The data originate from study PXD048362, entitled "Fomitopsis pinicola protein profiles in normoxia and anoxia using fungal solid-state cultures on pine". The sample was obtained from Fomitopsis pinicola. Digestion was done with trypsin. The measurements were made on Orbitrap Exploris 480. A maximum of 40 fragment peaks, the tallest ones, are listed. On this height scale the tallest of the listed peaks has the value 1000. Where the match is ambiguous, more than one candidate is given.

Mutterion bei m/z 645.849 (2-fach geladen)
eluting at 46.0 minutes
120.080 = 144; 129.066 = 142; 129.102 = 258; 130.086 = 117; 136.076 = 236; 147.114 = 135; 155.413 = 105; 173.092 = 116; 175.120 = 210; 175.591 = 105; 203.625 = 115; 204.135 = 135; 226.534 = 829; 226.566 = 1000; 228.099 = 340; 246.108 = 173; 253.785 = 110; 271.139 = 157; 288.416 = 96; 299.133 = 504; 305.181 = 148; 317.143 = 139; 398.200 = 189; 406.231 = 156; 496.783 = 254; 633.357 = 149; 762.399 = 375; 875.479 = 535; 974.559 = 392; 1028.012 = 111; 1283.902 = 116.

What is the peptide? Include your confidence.
SGTAVIENLTTGK
Confidence: 0.99

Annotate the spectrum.
129.102 y1-18
130.086 y1-17
147.114 y1
173.092 int. TA
204.135 y2
228.099 b3-18
246.108 b3
299.133 b4-18
305.181 y3
317.143 b4
398.200 b5-18
406.231 y4
633.357 y6
762.399 y7
875.479 y8
974.559 y9

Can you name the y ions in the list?
y1, y2, y3, y4, y6, y7, y8 and y9.

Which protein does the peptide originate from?
Aspergillopepsin (FOMPIDRAFT_1119172, S8EAB0, Fomitopsis schrenkii), residues 163 to 175.

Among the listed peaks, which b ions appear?
b3 and b4.